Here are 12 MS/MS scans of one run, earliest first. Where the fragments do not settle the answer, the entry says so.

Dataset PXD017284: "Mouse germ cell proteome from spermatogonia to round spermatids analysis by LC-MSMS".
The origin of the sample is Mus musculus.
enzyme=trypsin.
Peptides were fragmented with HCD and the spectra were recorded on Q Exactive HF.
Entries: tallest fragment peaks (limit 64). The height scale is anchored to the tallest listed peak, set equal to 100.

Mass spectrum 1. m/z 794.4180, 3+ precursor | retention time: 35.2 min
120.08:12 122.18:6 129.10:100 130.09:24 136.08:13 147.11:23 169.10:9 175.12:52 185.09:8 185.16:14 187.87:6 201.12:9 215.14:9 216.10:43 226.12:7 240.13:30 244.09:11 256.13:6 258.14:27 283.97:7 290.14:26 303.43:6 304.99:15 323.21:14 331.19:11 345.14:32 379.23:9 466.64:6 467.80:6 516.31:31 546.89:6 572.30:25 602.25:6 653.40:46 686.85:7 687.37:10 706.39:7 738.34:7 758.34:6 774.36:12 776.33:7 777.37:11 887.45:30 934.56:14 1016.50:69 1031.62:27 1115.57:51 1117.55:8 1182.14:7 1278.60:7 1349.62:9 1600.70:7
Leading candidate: LVQEHVEEQDAAPPALPPKPSK isolated at M+1, highly likely
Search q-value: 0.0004
Annotation: 147.11: y1+; 331.19: y3+; 653.40: y6+; 934.56: y9+; 467.80: y9++; 1031.62: y10+; 516.31: y10++; 706.39: b6+; 1278.60: b11+; 1349.62: b12+; 129.10: y1-H2O+; 130.09: y1-NH3+; 323.21: b3-H2O+; 185.16: a2+; 240.13: internal AAP; 379.23: internal PPAL

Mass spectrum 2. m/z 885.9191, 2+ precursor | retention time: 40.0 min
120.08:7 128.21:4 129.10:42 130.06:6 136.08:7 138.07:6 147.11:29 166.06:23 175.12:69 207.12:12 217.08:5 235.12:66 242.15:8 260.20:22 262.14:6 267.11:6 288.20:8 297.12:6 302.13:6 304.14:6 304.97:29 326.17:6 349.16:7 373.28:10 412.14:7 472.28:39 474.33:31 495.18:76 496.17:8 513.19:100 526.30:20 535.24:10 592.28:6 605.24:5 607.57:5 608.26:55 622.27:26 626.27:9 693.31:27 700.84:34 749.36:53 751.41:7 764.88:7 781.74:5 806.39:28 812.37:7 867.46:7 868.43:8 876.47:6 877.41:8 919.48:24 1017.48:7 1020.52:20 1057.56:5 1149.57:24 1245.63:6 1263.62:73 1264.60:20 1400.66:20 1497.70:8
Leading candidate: WSPHNETILASSGTDR, almost certain
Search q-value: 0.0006
Annotation: 175.12: y1+; 535.24: y5+; 693.31: y7+; 806.39: y8+; 919.48: y9+; 1020.52: y10+; 1263.62: y12+; 1400.66: y13+; 700.84: y13++; 1497.70: y14+; 749.36: y14++; 622.27: b5+; 1149.57: b10+; 605.24: b5-NH3+; 877.41: p-NH3++; 349.16: internal PHN

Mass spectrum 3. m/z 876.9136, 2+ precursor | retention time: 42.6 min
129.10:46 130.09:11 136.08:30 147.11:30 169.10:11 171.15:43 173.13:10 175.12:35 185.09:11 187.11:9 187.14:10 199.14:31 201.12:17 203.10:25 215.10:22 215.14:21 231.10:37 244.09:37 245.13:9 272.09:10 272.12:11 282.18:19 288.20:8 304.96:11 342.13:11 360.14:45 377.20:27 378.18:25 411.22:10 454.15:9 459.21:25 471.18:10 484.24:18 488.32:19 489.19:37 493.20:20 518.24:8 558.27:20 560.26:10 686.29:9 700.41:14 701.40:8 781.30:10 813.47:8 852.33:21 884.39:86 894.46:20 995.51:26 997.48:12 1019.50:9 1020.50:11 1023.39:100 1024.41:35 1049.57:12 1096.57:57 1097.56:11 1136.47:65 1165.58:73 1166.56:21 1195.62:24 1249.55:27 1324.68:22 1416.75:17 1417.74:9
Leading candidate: SSDQAVPAIPTSN(deam)SYSK, highly likely
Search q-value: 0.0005
Annotation: 147.11: y1+; 484.24: y4+; 686.29: y6+; 884.39: y8+; 997.48: y9+; 1165.58: y11+; 489.19: b5+; 129.10: y1-H2O+; 130.09: y1-NH3+; 272.09: b3-H2O+; 471.18: b5-H2O+; 282.18: internal PAI; 136.08: imm. Y

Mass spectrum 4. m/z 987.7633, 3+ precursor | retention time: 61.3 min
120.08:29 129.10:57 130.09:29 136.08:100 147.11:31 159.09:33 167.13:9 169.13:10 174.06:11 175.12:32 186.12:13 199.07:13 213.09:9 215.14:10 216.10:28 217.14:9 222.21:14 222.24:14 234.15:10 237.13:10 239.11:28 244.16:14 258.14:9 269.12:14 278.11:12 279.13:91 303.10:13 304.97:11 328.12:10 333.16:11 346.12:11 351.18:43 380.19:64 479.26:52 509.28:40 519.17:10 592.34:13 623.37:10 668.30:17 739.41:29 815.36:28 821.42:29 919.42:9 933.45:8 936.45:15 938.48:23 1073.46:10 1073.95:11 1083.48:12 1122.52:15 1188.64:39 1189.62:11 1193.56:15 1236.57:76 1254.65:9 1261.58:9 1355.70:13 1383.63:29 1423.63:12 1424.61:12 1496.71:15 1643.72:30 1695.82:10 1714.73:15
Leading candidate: NVHTTDFPGNYAGYDDAWDQNRFEK isolated at M+1, almost certain
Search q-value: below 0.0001
Annotation: 147.11: y1+; 821.42: y6+; 936.45: y7+; 1122.52: y8+; 1193.56: y9+; 1423.63: y11+; 1643.72: y13+; 1714.73: y14+; 1073.46: y18++; 351.18: b3+; 668.30: b6+; 815.36: b7+; 1083.48: b10+; 129.10: y1-H2O+; 130.09: y1-NH3+; 258.14: y2-H2O+; 919.42: y7-NH3+; 333.16: b3-H2O+; 186.12: a2+; 269.12: internal PGN; 120.08: imm. F; 136.08: imm. Y; 159.09: imm. W

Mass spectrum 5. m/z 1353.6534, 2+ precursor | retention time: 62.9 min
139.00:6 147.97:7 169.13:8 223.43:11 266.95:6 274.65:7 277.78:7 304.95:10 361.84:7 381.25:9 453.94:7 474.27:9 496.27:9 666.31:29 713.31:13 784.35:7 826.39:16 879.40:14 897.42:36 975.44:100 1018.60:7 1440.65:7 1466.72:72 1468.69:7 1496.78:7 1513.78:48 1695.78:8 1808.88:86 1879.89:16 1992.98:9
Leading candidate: AGSGEDPVLAPSGTPPPSIPPDETFGGR isolated at M+1, about even
Annotation: 666.31: y6+; 975.44: y9+; 1466.72: y14+; 1808.88: y18+; 1879.89: y19+; 1992.98: y20+; 713.31: b8+; 826.39: b9+; 897.42: b10+; 879.40: b10-H2O+; 381.25: internal PVLA

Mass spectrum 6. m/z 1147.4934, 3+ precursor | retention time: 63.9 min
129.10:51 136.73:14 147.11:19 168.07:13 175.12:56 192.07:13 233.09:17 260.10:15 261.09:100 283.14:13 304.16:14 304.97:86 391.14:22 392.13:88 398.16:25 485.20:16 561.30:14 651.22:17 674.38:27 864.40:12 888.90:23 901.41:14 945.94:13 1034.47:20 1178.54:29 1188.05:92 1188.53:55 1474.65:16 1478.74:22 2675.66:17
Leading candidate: MEMMQVDEAPGQDSPGAAESSISGGMGDKLEER isolated at M+1, highly likely
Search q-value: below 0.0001
Annotation: 175.12: y1+; 304.16: y2+; 674.38: y5+; 1034.47: y9+; 1178.54: y11+; 945.94: y19++; 261.09: b2+; 392.13: b3+; 651.22: b5+; 888.90: y18-NH3++; 233.09: a2+; 260.10: internal MQ; 283.14: internal PGQ; 391.14: internal MMQ; 398.16: internal PGQD; 485.20: internal PGQDS

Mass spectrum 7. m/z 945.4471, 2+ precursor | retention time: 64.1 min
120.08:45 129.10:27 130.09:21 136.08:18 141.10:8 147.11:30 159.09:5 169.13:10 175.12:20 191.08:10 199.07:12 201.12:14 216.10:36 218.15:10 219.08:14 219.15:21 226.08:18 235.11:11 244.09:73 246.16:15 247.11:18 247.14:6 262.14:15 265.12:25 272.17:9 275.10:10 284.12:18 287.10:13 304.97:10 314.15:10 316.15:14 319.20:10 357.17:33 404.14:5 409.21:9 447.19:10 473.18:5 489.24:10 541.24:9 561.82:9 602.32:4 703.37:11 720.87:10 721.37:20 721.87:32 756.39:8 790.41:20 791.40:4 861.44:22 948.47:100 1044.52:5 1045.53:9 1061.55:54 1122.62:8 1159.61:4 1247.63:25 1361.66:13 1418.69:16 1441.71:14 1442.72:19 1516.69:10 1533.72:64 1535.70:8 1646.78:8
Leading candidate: NEIN(deam)GNWISASTINEAR, almost certain
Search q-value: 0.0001
Annotation: 175.12: y1+; 246.16: y2+; 489.24: y4+; 602.32: y5+; 703.37: y6+; 790.41: y7+; 861.44: y8+; 948.47: y9+; 1061.55: y10+; 1247.63: y11+; 1418.69: y13+; 1533.72: y14+; 244.09: b2+; 357.17: b3+; 1044.52: y10-NH3+; 1516.69: y14-NH3+; 226.08: b2-H2O+; 216.10: a2+; 201.12: internal IS; 287.10: internal N(deam)GN; 473.18: internal N(deam)GNW; 159.09: imm. W

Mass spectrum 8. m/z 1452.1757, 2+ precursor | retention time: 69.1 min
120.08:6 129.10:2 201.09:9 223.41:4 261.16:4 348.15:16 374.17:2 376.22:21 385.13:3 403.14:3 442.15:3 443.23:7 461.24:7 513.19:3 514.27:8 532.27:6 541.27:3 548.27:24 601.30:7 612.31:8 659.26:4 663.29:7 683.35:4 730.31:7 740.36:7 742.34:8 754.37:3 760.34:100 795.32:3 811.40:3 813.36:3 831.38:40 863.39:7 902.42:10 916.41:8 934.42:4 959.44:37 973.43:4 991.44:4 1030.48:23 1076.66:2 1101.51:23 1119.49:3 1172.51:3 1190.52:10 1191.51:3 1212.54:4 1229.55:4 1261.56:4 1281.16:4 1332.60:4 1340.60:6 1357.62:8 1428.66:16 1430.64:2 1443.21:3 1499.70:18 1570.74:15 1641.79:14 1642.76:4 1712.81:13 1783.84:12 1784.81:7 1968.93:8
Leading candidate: EAFLASEDAGQAAAAAAQQAAGAAPDGDGATK isolated at M+1, almost certain
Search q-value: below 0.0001
Annotation: 376.22: y4+; 548.27: y6+; 663.29: y7+; 760.34: y8+; 831.38: y9+; 902.42: y10+; 959.44: y11+; 1030.48: y12+; 1101.51: y13+; 1229.55: y14+; 1357.62: y15+; 1428.66: y16+; 1499.70: y17+; 1570.74: y18+; 1641.79: y19+; 1712.81: y20+; 1783.84: y21+; 1968.93: y23+; 201.09: b2+; 348.15: b3+; 461.24: b4+; 532.27: b5+; 863.39: b8+; 934.42: b9+; 991.44: b10+; 1119.49: b11+; 1190.52: b12+; 1261.56: b13+; 1332.60: b14+; 129.10: y1-H2O+; 742.34: y8-H2O+; 813.36: y9-H2O+; 1212.54: y14-NH3+; 1340.60: y15-NH3+; 443.23: b4-H2O+; 514.27: b5-H2O+; 601.30: b6-H2O+; 916.41: b9-H2O+; 973.43: b10-H2O+; 1172.51: b12-H2O+; 1784.81: b19-NH3+; 261.16: internal FL; 385.13: internal PDGD; 403.14: internal ASED; 442.15: internal PDGDG; 120.08: imm. F

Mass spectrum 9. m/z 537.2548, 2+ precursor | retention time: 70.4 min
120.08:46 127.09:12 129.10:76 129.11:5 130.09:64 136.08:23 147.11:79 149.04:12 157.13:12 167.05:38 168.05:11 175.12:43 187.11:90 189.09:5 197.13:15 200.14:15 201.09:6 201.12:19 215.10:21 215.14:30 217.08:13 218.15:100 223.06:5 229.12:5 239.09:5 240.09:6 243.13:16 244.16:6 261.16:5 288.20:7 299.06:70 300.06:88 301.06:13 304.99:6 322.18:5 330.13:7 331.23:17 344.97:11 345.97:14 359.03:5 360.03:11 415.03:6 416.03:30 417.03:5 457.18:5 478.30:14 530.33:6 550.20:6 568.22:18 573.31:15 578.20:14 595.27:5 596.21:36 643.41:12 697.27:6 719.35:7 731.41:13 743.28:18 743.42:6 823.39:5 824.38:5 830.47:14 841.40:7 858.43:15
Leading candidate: DVDLEFLAK with an aluminium ion in place of three protons (+23.958 Da) (unlocalised), highly likely
Annotation: 147.11: y1+; 218.15: y2+; 331.23: y3+; 478.30: y4+; 215.10: b2+; 330.13: b3+; 596.21: b5+; 743.28: b6+; 129.10: y1-H2O+; 130.09: y1-NH3+; 200.14: y2-H2O+; 201.12: y2-NH3+; 841.40: y7-H2O+; 578.20: b5-H2O+; 187.11: a2+; 568.22: a5+; 229.12: internal DL; 261.16: internal FL; 120.08: imm. F

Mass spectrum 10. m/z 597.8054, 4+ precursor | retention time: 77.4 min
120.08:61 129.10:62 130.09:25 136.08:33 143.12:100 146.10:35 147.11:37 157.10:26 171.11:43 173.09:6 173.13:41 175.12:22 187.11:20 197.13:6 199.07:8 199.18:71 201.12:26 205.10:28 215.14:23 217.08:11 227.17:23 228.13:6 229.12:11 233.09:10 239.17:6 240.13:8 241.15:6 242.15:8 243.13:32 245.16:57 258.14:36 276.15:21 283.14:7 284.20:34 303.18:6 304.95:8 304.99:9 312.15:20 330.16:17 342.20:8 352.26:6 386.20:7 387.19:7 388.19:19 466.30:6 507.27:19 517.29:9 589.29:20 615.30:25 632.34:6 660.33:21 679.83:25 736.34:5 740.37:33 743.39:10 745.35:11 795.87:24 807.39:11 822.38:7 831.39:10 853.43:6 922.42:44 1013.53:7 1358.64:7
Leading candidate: GLLIESLATMETDNRPELQEK isolated at M+1, almost certain
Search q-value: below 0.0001
Annotation: 147.11: y1+; 276.15: y2+; 517.29: y4+; 743.39: y6+; 1013.53: y8+; 507.27: y8++; 615.30: y10++; 1358.64: y11+; 679.83: y11++; 745.35: y12++; 795.87: y13++; 831.39: y14++; 171.11: b2+; 284.20: b3+; 129.10: y1-H2O+; 130.09: y1-NH3+; 258.14: y2-H2O+; 386.20: y3-H2O+; 387.19: y3-NH3+; 736.34: y12-H2O++; 822.38: y14-H2O++; 143.12: a2+; 312.15: internal IES-H2O; 330.16: internal IES

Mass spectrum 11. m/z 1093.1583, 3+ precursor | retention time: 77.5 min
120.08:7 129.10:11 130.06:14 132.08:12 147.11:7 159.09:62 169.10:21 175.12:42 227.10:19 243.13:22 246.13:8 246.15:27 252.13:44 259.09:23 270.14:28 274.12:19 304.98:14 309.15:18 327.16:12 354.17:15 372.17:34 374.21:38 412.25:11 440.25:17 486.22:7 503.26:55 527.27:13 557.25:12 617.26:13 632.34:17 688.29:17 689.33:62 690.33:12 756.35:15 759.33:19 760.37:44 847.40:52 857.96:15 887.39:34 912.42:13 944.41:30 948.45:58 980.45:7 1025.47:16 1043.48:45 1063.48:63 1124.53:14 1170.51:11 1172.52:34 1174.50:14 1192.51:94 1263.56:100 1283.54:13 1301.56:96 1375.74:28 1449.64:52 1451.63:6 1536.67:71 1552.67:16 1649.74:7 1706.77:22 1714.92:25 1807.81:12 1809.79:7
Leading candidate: MPTGTEAAQGVEEPATGLSWAEDTSAWEQAR isolated at M+1, almost certain
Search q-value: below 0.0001
Annotation: 175.12: y1+; 246.15: y2+; 374.21: y3+; 503.26: y4+; 252.13: y4++; 689.33: y5+; 760.37: y6+; 847.40: y7+; 948.45: y8+; 1063.48: y9+; 1192.51: y10+; 1263.56: y11+; 1449.64: y12+; 1536.67: y13+; 1649.74: y14+; 1706.77: y15+; 1807.81: y16+; 617.26: b6+; 688.29: b7+; 759.33: b8+; 887.39: b9+; 944.41: b10+; 1043.48: b11+; 1172.52: b12+; 1301.56: b13+; 372.17: y6-NH3++; 1174.50: y10-H2O+; 1025.47: b11-H2O+; 1283.54: b13-H2O+; 1451.63: b15-H2O+; 1552.67: b16-H2O+; 169.10: internal PA; 227.10: internal EP; 259.09: internal EE; 270.14: internal PAT; 274.12: internal SW; 327.16: internal PATG; 440.25: internal PATGL; 486.22: internal PTGTE; 557.25: internal PTGTEA; 159.09: imm. W

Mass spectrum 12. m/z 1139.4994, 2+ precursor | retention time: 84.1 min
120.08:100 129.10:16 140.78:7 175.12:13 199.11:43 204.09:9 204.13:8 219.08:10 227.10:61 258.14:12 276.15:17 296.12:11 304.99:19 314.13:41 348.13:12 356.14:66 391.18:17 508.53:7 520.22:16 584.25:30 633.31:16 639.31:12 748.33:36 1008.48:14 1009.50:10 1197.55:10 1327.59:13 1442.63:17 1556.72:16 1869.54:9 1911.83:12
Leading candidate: MSFPEELDMSTFIDIEDEK isolated at M+2, almost certain
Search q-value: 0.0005
Annotation: 276.15: y2+; 391.18: y3+; 520.22: y4+; 633.31: y5+; 748.33: y6+; 1008.48: y8+; 1327.59: y11+; 1442.63: y12+; 219.08: b2+; 129.10: y1-H2O+; 258.14: y2-H2O+; 348.13: b3-H2O+; 199.11: internal PE-CO; 227.10: internal PE; 356.14: internal PEE; 584.25: internal PEELD; 120.08: imm. F